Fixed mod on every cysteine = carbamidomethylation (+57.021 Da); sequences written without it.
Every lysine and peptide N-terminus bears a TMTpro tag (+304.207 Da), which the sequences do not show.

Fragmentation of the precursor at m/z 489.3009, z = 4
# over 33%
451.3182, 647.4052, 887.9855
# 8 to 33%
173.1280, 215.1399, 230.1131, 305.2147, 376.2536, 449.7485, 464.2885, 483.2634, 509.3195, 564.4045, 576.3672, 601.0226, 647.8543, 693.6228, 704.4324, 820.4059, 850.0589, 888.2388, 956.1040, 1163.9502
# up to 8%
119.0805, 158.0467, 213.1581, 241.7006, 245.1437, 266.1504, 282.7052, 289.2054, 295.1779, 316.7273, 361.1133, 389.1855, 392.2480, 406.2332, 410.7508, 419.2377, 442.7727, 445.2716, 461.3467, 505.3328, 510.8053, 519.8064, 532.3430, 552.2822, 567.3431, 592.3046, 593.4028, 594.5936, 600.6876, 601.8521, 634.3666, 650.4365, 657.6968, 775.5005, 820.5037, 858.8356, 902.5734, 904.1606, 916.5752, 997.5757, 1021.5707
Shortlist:
1. GTIQVITQGTSLK (90%)
PTMs: only the fixed ones
Chemical formula: C74[13C]14H154N18[15N]4O26
Theoretical neutral mass: 1953.1756 Da
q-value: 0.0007
From protein: D-3-phosphoglycerate dehydrogenase (PHGDH, O43175)
Measured neutral mass: 1953.174 Da
Fragment annotation: 451.3182 (y1), 564.4045 (y2), 282.7052 (y2++), 519.8064 (y7++), 576.3672 (b3), 704.4324 (b4), 916.5752 (b6), 1021.5707 (y7-NH3), 510.8053 (y7-H2O++), 567.3431 (y8-H2O++), 445.2716 (b2-H2O), 305.2147 (cleaved tag)

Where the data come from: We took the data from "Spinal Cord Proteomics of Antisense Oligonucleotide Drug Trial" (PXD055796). Species of origin: Homo sapiens. Experimental condition: run type: fraction series; material: spinal cord tissue; extract: high-pH reversed-phase peptide fraction; fraction: 23. The proteins were cleaved with trypsin. Data were collected with HCD fragmentation on Orbitrap Astral.